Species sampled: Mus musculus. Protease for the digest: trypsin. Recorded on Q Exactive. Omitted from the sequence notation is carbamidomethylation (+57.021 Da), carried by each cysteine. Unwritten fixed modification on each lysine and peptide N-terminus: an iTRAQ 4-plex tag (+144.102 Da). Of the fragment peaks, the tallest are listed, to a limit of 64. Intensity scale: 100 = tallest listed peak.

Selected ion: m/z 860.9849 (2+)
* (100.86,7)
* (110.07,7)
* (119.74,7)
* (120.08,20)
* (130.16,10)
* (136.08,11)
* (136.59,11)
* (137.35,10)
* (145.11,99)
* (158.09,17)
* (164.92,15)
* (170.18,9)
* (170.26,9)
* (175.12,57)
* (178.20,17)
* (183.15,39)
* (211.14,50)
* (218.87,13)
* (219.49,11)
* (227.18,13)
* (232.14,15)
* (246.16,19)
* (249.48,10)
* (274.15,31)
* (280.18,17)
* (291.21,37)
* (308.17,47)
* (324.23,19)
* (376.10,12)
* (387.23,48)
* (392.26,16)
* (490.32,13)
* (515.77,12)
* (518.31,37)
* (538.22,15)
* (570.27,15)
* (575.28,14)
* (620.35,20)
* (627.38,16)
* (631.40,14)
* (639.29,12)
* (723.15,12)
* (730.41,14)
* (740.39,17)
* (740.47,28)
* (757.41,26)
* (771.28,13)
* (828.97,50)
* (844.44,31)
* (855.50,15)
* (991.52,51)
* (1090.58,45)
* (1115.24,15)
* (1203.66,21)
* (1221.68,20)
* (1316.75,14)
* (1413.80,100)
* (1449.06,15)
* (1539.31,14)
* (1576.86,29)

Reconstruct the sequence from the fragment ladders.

With a charge of 2+, the precursor at m/z 860.9849 amounts to 1719.955 Da as a neutral molecule.

y series, C-terminal residue first, counted from water plus a proton (19.018):
y1 175.12: +156.10 = R
y ion 620.35: +445.23 = residues not identified by this step
y ion 757.41: +137.06 = H
y ion 844.44: +87.03 = S
y ion 991.52: +147.08 = F
y ion 1090.58: +99.06 = V
y ion 1203.66: +113.08 = L/I
y ion 1316.75: +113.09 = L/I
y ion 1413.80: +97.05 = P
Gap from the last y ion to MH+: 307.16 = Y with the terminal +144.10

For the b series, read from the N-terminus and start from a proton (1.007):
b1 308.17: +307.16 = Y with the terminal +144.10
b3 518.31: +210.14 = a gap (could be L/I + P, in either order)
b4 631.40: +113.09 = L/I

Result: YPLLVFSH[445.23]R, incomplete where a mass is shown. Mass does not tell L from I, so L stands for either.

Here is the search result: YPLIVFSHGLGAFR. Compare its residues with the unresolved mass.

445.23 Da is GLGAF, whose residues add up to 445.233.
The peptide's calculated mass is 1719.958 Da.

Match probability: 0.99
Marked peaks:
m/z 110.07: imm H
m/z 120.08: imm F
m/z 136.08: imm Y
m/z 145.11: whole tag
m/z 158.09: y(1)-NH3
m/z 175.12: y(1)
m/z 183.15: internal-PL-CO
m/z 211.14: internal-PL
m/z 227.18: internal-LI
m/z 280.18: a(1)
m/z 308.17: b(1)
m/z 324.23: internal-PLI
m/z 490.32: a(3)
m/z 518.31: b(3)
m/z 620.35: y(6)
m/z 631.40: b(4)
m/z 740.39: y(7)-NH3
m/z 757.41: y(7)
m/z 844.44: y(8)
m/z 991.52: y(9)
m/z 1090.58: y(10)
m/z 1203.66: y(11)
m/z 1316.75: y(12)
m/z 1413.80: y(13)